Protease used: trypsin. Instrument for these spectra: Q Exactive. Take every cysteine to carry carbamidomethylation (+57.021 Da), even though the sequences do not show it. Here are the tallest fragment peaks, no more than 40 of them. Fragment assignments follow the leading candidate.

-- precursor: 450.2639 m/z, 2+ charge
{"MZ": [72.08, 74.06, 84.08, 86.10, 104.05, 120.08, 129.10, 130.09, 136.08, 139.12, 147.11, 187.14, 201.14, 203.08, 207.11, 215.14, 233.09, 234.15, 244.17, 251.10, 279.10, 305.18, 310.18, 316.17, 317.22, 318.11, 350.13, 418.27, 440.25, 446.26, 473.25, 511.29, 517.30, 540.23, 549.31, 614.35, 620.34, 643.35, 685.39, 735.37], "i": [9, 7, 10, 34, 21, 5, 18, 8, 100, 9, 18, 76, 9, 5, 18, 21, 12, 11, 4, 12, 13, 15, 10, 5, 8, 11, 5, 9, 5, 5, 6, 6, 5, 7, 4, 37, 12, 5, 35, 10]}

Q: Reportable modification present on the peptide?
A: No, none.

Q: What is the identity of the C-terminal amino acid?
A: Lysine, K.

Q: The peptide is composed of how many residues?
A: The peptide has 9 residues.

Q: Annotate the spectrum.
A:
147.11,y1
317.22,y3
446.26,y4
517.30,y5
614.35,y6
685.39,y7
215.14,b2
129.10,y1-H2O
130.09,y1-NH3
74.06,a1
187.14,a2
84.08,K-NH3 immonium
86.10,L/I immonium

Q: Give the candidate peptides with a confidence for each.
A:
1. TIAPAEGLK (confidence 0.99)
Apparently also in the isolation window: YDAMIASK [z=2] - y2 234.15, b2 279.10, y3 305.18, b3 350.13, y4 418.27, y5 549.31, y6 620.34, y7 735.37